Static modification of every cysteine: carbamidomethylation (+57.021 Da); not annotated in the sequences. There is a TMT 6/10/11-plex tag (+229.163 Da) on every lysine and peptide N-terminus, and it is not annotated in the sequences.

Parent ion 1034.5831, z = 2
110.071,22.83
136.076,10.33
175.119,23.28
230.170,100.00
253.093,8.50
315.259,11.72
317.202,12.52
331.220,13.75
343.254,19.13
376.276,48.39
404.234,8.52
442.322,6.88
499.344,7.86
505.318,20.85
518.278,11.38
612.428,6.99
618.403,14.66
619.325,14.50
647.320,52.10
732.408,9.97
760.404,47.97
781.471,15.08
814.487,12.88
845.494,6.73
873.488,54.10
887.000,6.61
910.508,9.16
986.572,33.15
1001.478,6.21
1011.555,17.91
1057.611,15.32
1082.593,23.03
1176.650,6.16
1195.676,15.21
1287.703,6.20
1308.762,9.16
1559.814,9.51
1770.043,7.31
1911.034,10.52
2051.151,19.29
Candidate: SSNELLLATEYLEK
Estimated probability: 99%
Alternative assignments: none in contention
PTMs: only the fixed ones; Chemical formula: C87[13C]8H156N18[15N]2O30; Mass error: +0.5 ppm; Intensity explained: 74%; Backbone bonds with an ion: 13 of 13; Measured neutral mass: 2067.152 Da
Peak assignments:
376.276,y1 +K
505.318,y2 +E
618.403,y3 +L
781.471,y4 +Y
910.508,y5 +E
1011.555,y6 +T
1082.593,y7 +A
1195.676,y8 +L
1308.762,y9 +L
317.202,b1 +S
404.234,b2 +S
518.278,b3 +N
647.320,b4 +E
760.404,b5 +L
873.488,b6 +L
986.572,b7 +L
1057.611,b8 +A
1287.703,b10 +TE
619.325,a4
732.408,a5
845.494,a6
136.076,Imm-Y
230.170,tag ion

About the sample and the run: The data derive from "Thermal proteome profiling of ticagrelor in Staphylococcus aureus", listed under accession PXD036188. Source species: Staphylococcus aureus. Conditions of this sample: tmt mix: ticagrelor doses and temperatures (2D thermal proteome profiling). Protein digestion was performed with trypsin. MS/MS acquired on Q Exactive.